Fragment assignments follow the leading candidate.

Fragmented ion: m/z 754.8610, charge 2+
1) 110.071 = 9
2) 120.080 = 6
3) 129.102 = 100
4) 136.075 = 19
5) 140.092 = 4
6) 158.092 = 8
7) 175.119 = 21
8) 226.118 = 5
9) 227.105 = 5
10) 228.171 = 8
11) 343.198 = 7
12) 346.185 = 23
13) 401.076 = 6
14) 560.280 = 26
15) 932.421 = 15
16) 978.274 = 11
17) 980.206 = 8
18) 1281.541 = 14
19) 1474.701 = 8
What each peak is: 175.119 -> y1 +R; 346.185 -> y3 +GN; 560.280 -> y5 +VD; 932.421 -> y8 +AWD; 1281.541 -> y11 +DAY; 228.171 -> b2 +VK; 343.198 -> b3 +D; 158.092 -> y1-17; 136.075 -> immonium Y
Proposed sequence: VKDAYAWDVDGNR [0.99]
Chemical formula: C66H97N19O22
Observed mass: 1507.707 Da

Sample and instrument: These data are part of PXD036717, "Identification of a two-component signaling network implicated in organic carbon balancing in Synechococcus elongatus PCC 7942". Sampled organism(s): Synechococcus elongatus PCC 7942 = FACHB-805. Digestion: trypsin. What were the spectra measured on? Q Exactive. Peaks come from MaxQuant's processed lists, in which most multiply charged fragments are given as 1+.